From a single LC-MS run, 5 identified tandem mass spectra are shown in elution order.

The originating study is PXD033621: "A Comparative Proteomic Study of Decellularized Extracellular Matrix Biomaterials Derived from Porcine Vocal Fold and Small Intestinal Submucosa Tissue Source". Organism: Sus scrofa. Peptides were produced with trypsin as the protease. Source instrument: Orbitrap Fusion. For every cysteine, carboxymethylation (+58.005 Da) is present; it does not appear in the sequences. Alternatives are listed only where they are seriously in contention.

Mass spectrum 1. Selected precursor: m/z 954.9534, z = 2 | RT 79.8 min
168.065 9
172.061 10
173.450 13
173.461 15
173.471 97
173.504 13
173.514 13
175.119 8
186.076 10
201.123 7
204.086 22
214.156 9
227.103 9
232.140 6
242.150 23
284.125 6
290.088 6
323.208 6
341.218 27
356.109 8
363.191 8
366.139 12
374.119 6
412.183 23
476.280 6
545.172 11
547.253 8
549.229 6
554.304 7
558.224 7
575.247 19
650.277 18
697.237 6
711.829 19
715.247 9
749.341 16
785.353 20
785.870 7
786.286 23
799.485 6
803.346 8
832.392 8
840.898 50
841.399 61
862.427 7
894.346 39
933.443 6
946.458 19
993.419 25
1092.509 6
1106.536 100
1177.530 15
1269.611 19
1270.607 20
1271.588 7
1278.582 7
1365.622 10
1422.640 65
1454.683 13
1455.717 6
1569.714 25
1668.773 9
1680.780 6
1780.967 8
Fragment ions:
m/z 175.119: y1
m/z 201.123: a2
m/z 232.140: y2
m/z 284.125: internal PEG
m/z 412.183: internal PEGQ
m/z 549.229: y5
m/z 575.247: internal PEGQY
m/z 650.277: y6
m/z 749.341: y7
m/z 785.353: b7-H2O
m/z 803.346: b7
m/z 832.392: y15-NH3++
m/z 840.898: y15++
m/z 841.399: y15++ 13C
m/z 862.427: y8
m/z 1106.536: y10
m/z 1269.611: y11
m/z 1270.607: y11 13C
m/z 1454.683: y13
m/z 1680.780: y15
Call: EVPEGQYPFIVTSDDGR, 99%
Mods: none
Theoretical neutral mass: 1907.8901 Da
Cleavages seen: 10 of 16
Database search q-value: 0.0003
Observed mass: 1907.892 Da

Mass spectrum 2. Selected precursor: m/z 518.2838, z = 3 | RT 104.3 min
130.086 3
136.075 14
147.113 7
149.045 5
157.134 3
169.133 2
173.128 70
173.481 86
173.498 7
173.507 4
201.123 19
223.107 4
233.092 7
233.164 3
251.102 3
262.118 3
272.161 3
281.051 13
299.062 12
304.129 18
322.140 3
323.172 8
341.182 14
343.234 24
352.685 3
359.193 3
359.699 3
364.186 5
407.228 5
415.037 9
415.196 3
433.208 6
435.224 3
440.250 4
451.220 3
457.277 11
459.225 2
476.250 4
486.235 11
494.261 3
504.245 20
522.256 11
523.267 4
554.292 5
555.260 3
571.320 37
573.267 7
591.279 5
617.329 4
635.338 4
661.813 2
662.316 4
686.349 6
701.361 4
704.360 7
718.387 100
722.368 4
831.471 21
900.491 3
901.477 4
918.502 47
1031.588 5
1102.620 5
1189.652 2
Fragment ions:
m/z 130.086: y1-NH3
m/z 136.075: Y immonium
m/z 147.113: y1
m/z 173.128: a2
m/z 201.123: b2
m/z 223.107: internal YS-CO
m/z 233.092: internal YS-H2O
m/z 251.102: internal YS
m/z 262.118: internal FN
m/z 272.161: internal SAI
m/z 304.129: internal YSA-H2O
m/z 322.140: internal YSA
m/z 343.234: y3
m/z 359.193: internal SAIS
m/z 359.699: y6++
m/z 364.186: b3
m/z 433.208: b4-H2O
m/z 435.224: internal LYSA
m/z 440.250: y4-NH3
m/z 451.220: b4
m/z 457.277: y4
m/z 494.261: a5
m/z 504.245: b5-H2O
m/z 522.256: b5
m/z 554.292: y5-NH3
m/z 571.320: y5
m/z 617.329: b6-H2O
m/z 635.338: b6
m/z 701.361: y6-NH3
m/z 704.360: b7-H2O
m/z 718.387: y6
m/z 722.368: b7
m/z 831.471: y7
m/z 900.491: y8-H2O
m/z 901.477: y8-NH3
m/z 918.502: y8
m/z 1031.588: y9
m/z 1102.620: y10
m/z 1189.652: y11
Call: SLYSAISLFNNPVK, 99%
Mods: none
Theoretical neutral mass: 1551.8297 Da
Cleavages seen: 11 of 13
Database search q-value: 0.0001
Observed mass: 1551.830 Da

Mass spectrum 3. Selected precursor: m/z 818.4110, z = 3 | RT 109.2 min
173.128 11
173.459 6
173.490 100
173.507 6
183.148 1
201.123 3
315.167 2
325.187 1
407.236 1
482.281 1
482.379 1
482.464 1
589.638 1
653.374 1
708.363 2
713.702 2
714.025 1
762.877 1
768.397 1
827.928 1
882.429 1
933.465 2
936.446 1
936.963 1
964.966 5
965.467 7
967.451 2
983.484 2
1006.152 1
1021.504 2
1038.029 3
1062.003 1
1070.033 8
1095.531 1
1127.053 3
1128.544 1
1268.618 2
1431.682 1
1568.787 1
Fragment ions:
m/z 173.128: a2
m/z 201.123: b2
m/z 315.167: b3
m/z 325.187: internal INP
m/z 407.236: y3
m/z 653.374: y5
m/z 768.397: y6
m/z 882.429: y7
m/z 936.446: y16++
m/z 964.966: y17++
m/z 965.467: y8-H2O
m/z 983.484: y8
m/z 1021.504: y18++
m/z 1038.029: y19-CH4SO++
m/z 1070.033: y19++
m/z 1127.053: y20++
m/z 1268.618: y11
m/z 1431.682: y12
Call: SINPLGGFVHYGEVTNDFVM(ox)LK, 99%
Mods: oxidation on M20
Theoretical neutral mass: 2452.2097 Da
Cleavages seen: 12 of 21
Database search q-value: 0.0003
Observed mass: 2452.211 Da

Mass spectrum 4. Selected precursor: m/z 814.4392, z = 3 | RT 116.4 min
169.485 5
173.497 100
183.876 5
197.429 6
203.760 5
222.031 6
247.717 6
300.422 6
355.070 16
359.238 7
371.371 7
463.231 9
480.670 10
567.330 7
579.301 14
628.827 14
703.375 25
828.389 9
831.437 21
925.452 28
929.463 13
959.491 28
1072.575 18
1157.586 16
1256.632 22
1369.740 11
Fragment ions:
m/z 359.238: y3
m/z 579.301: b10++
m/z 628.827: b11++
m/z 703.375: y7
m/z 831.437: y8
m/z 929.463: b8
m/z 959.491: y9
m/z 1072.575: y10
m/z 1157.586: b10
m/z 1256.632: b11
m/z 1369.740: b12
Call: ERVESLSQVEVILQQSAADIAR, 90%
Mods: none
Theoretical neutral mass: 2440.2922 Da
Cleavages seen: 8 of 21
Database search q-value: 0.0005
Observed mass: 2440.296 Da

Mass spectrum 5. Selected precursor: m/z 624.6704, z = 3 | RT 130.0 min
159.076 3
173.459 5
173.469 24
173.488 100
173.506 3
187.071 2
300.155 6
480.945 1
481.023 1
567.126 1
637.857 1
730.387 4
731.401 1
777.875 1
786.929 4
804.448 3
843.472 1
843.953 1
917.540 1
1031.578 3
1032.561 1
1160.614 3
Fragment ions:
m/z 159.076: a2
m/z 187.071: b2
m/z 300.155: b3
m/z 730.387: y13++
m/z 786.929: y14++
m/z 804.448: y7
m/z 843.472: y15++
m/z 917.540: y8
m/z 1031.578: y9
m/z 1160.614: y10
Call: DAILDALENLTADELKK, 90%
Mods: none
Theoretical neutral mass: 1870.9888 Da
Cleavages seen: 7 of 16
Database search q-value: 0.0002
Observed mass: 1870.989 Da